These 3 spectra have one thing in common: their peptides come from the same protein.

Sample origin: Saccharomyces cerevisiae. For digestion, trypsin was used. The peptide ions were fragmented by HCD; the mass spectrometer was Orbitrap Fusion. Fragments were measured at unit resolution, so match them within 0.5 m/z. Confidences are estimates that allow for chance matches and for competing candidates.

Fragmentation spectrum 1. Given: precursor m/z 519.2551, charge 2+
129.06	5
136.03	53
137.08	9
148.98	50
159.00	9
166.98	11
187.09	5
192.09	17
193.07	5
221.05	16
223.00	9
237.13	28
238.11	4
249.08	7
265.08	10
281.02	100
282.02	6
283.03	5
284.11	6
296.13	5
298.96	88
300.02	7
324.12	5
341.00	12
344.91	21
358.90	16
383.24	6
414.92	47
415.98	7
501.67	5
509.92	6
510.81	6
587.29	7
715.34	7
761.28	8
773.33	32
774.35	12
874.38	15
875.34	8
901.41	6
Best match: YTGEGFVEK[+8.0142]
Probability correct: 0.99
Lower-ranked matches: n/a
Matched peaks:
284.11,y2
383.24,y3
587.29,y5
358.90,y6(2+)
773.33,y7
874.38,y8
265.08,b2
237.13,a2
774.35,y7+i
875.34,y8+i

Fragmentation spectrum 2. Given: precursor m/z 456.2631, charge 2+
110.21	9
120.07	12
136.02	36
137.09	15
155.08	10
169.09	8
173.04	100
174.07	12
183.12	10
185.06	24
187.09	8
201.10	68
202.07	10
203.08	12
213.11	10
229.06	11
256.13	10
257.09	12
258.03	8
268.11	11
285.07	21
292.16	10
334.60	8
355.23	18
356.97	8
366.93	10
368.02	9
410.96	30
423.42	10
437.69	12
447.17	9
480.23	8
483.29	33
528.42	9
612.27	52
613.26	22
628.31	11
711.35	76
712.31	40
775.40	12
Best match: SLVEQVAR[+10.0083]
Probability correct: 0.99
Lower-ranked matches: n/a
Matched peaks:
185.06,y1
256.13,y2
355.23,y3
483.29,y4
612.27,y5
711.35,y6
201.10,b2
183.12,b2-H2O
173.04,a2
628.31,a6
447.17,parent-H2O(2+)
613.26,y5+i
712.31,y6+i

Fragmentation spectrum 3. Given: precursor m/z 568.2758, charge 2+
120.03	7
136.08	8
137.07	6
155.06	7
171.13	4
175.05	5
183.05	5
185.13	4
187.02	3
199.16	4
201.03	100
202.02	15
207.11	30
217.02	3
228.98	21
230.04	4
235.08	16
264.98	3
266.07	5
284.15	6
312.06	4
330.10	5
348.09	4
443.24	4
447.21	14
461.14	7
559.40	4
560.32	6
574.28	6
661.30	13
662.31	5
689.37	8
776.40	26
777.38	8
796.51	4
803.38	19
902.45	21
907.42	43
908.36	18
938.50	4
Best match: DLMDTLYEK[+8.0142]
Probability correct: 0.99
Lower-ranked matches: n/a
Matched peaks:
155.06,y1
284.15,y2
447.21,y3
560.32,y4
661.30,y5
776.40,y6
907.42,y7
228.98,b2
689.37,b6
266.07,y2-H2O
201.03,a2
559.40,parent-H2O(2+)
136.08,immonium Y
662.31,y5+i
777.38,y6+i
908.36,y7+i

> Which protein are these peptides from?
Nucleolar GTP-binding protein 1 (NOG1, Q02892).

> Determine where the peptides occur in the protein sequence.
YTGEGFVEK (52-60), DLMDTLYEK (80-88), SLVEQVAR (103-110).

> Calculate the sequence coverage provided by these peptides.
Of the 647 residues in the protein, the peptides cover 26, or 4%.